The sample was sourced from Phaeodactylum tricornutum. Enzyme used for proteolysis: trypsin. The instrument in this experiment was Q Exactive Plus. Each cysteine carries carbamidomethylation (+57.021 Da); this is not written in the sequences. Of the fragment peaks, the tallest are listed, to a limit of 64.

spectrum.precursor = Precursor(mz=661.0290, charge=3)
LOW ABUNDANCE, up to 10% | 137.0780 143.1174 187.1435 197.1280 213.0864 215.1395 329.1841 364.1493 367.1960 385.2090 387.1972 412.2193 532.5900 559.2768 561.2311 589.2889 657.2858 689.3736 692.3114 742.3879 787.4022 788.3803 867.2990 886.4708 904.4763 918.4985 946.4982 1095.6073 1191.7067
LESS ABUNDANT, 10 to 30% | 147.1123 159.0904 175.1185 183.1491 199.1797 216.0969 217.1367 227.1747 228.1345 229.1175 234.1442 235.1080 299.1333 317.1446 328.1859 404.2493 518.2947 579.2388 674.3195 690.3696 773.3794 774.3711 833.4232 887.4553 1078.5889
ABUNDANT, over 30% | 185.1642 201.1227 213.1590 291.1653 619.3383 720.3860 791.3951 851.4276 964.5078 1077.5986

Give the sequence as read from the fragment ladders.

Taking the precursor at m/z 661.0290 with its charge of 3+, we get a neutral mass of 1980.065 Da.

The y series goes from the C-terminus, and its starting value is water plus a proton (19.018):
y1 147.1123: +128.0945 = K
y2 234.1442: +87.0319 = S
y3 291.1653: +57.0211 = G
y4 404.2493: +113.0840 = L/I
y5 518.2947: +114.0454 = N
y6 619.3383: +101.0436 = T
y7 720.3860: +101.0477 = T
y8 851.4276: +131.0416 = M
y9 964.5078: +113.0802 = L/I
y10 1077.5986: +113.0908 = L/I
Subtracting the last y ion from MH+: 903.47 = a gap of unknown composition

b ladder as read from the N-terminus, with a proton (1.007) as the base:
b2 213.1590: +212.1517 = a gap that could be L/I + V
b3 328.1859: +115.0269 = D
b? 791.3951: +463.2092 = a gap of unknown composition
b? 904.4763: +113.0812 = L/I

Together the steps give {212.1517}D{463.2092}LLLMTTNLGSK, with each open stretch written as its mass. I and L are not distinguished.

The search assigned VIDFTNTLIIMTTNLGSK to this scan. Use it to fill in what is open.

Gap 212.1517 -> VI (212.152)
Gap 463.2092 -> FTNT (463.207)
The whole peptide comes to 1980.060 Da, against 1980.065 measured.

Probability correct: 0.99
Annotated peaks: a2 at 185.1642, y8 at 851.4276, y7 at 720.3860, y9 at 964.5078, y6 at 619.3383, b2 at 213.1590, y10 at 1077.5986, b7 at 791.3951, int(ID-CO) at 201.1227, y3 at 291.1653, int(LI-CO) at 199.1797, y4 at 404.2493, y1 at 147.1123, y5 at 518.2947, int(TN) at 216.0969, b8-NH3 at 887.4553, b7-H2O at 773.3794, b7-NH3 at 774.3711, int(ID) at 229.1175, int(TNT-H2O) at 299.1333, y2 at 234.1442, int(TNT) at 317.1446, int(NL) at 228.1345, y8-H2O at 833.4232, b3 at 328.1859, int(LI) at 227.1747, int(TL) at 215.1395, b8-H2O at 886.4708, int(DFT) at 364.1493, int(TL-CO) at 187.1435, int(TL-H2O) at 197.1280, b8 at 904.4763, y9-H2O at 946.4982